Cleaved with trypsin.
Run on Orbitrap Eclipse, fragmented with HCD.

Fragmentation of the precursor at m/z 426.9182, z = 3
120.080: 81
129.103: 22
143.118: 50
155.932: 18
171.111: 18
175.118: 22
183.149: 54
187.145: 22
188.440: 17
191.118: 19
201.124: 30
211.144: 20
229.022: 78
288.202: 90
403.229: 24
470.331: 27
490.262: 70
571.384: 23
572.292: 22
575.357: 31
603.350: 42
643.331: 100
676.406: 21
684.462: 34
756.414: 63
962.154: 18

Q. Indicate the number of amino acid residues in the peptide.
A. The peptide has 11 residues.

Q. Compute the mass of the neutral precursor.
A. First m/z − 1.00728, then × 3: 1277.733 Da.

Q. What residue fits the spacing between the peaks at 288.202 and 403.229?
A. Difference 115.027, in line with aspartate (D) (residue mass 115.027).

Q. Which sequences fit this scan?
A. KLVSFTLSDLR, probability 99%

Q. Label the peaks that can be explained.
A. 175.118 y1, 288.202 y2, 403.229 y3, 490.262 y4, 603.350 y5, 575.357 b5, 676.406 b6, 120.080 immonium F

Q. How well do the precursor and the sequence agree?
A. theoretical_mz=426.9187; error=-1.2 ppm.

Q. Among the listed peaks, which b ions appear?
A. b5 and b6.

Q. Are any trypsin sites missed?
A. It contains 1, located after K1.

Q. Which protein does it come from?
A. E3 ubiquitin-protein ligase HECW2 (HECW2, Q9P2P5), residues 183 to 193.